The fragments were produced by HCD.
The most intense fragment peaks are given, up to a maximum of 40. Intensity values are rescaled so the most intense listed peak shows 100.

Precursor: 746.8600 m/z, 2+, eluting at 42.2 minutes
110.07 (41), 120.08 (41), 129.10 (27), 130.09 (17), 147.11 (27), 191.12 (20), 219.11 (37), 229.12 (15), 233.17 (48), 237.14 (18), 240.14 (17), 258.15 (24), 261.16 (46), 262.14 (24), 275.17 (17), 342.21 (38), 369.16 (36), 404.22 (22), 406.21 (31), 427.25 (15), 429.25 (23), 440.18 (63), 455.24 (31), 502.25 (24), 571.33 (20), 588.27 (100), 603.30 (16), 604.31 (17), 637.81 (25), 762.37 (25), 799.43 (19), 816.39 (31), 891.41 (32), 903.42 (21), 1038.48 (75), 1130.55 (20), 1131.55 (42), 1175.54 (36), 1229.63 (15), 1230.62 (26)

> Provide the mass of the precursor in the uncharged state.
1491.705 Da, i.e. (m/z − 1.00728) × 2.

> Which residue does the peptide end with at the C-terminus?
K (lysine).

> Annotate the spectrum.
y1 (147.11) | y2 (262.14) | y4 (404.22) | y7 (762.37) | y8 (891.41) | y9 (1038.48) | y10 (1175.54) | y10^2 (588.27) | y11^2 (637.81) | b2 (219.11) | b4 (455.24) | y1-H2O (129.10) | y1-NH3 (130.09) | a2 (191.12) | a4 (427.25) | int VH (237.14) | imm. H (110.07) | imm. F (120.08)

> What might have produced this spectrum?
AFVHFETQEAADK (confident, 99%)

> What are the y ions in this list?
y1, y2, y4, y7, y8, y9, y10 and y11.